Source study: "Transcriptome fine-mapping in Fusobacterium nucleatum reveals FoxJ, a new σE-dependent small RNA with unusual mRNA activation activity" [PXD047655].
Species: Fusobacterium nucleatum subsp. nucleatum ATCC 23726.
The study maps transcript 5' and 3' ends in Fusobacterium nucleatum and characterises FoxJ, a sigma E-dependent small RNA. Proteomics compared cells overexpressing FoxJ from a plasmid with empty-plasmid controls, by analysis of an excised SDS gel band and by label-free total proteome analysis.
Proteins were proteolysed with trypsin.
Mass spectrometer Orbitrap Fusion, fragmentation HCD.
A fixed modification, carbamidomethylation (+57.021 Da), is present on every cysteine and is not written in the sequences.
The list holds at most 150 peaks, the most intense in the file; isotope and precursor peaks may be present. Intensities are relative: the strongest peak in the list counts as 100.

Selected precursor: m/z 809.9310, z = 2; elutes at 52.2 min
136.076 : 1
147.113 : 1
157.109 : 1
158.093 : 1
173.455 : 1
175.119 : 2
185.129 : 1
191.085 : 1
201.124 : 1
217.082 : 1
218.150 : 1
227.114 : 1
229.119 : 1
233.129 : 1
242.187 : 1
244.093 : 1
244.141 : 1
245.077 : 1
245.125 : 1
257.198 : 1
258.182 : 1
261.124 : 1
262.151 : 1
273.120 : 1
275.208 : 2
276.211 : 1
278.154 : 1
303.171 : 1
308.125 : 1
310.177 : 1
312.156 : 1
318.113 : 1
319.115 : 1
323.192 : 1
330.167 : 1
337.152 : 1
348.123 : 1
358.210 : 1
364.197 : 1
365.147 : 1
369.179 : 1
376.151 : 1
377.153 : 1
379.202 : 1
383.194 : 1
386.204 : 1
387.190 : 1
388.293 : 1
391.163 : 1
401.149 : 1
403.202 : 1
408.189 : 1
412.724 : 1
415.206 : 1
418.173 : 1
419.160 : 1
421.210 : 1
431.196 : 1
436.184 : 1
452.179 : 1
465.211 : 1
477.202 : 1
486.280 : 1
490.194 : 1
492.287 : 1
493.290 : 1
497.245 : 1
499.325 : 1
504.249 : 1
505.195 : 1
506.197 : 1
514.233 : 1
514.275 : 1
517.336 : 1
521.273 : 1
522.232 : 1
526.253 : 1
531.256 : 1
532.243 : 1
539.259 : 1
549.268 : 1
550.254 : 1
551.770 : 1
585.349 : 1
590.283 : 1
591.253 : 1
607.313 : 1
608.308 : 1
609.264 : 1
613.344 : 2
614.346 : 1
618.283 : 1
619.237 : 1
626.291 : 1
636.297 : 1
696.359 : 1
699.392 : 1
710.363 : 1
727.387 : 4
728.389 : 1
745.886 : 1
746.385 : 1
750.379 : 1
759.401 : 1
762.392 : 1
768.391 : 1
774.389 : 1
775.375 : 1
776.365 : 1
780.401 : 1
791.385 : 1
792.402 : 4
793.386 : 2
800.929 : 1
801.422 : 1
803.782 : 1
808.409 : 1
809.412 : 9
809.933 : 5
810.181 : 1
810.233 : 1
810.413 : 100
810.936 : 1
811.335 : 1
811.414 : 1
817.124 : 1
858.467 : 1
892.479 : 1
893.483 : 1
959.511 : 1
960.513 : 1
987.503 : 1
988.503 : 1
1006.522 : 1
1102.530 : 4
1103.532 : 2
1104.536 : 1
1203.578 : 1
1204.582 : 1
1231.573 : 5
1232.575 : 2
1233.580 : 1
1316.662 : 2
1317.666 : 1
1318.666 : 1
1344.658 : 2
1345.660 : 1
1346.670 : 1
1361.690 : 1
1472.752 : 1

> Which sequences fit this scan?
SRGNVVNPYDEIKK (99%)

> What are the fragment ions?
136.08 = Imm-Y | 147.11 = y1 | 227.11 = b2-NH3 | 244.14 = b2 | 257.20 = y2-H2O | 258.18 = y2-NH3 | 275.21 = y2 | 276.21 = y2 iso1 | 364.20 = b7²⁺ | 376.15 = internal PYD | 377.15 = internal PYD iso1 | 388.29 = y3 | 412.72 = b8²⁺ | 415.21 = b4 | 486.28 = a5 | 490.19 = internal NPYD | 497.25 = b5-NH3 | 499.33 = y4-H2O | 505.20 = internal PYDE | 506.20 = internal PYDE iso1 | 514.28 = b5 | 517.34 = y4 | 551.77 = b10²⁺ | 585.35 = a6 | 613.34 = b6 | 614.35 = b6 iso1 | 618.28 = internal PYDEI | 699.39 = a7 | 710.36 = b7-NH3 | 727.39 = b7 | 728.39 = b7 iso1 | 800.93 = parent-H2O²⁺ | 809.93 = parent²⁺ | 892.48 = y7 | 893.48 = y7 iso1 | 959.51 = a9 | 960.51 = a9 iso1 | 987.50 = b9 | 988.50 = b9 iso1 | 1006.52 = y8 | 1102.53 = b10 | 1103.53 = b10 iso1 | 1104.54 = b10 iso2 | 1203.58 = a11 | 1204.58 = a11 iso1 | 1231.57 = b11 | 1232.58 = b11 iso1 | 1233.58 = b11 iso2 | 1316.66 = a12 | 1317.67 = a12 iso1 | 1318.67 = a12 iso2 | 1344.66 = b12 | 1345.66 = b12 iso1 | 1346.67 = b12 iso2 | 1472.75 = b13

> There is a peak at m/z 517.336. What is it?
The peak at m/z 517.336 is y4: the last 4 residues (EIKK), charge 1+.

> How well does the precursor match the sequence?
0.0 ppm, based on a calculated m/z of 809.9310.

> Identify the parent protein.
Methionine--tRNA ligase (metG, Q8RE57), residues 302 to 315.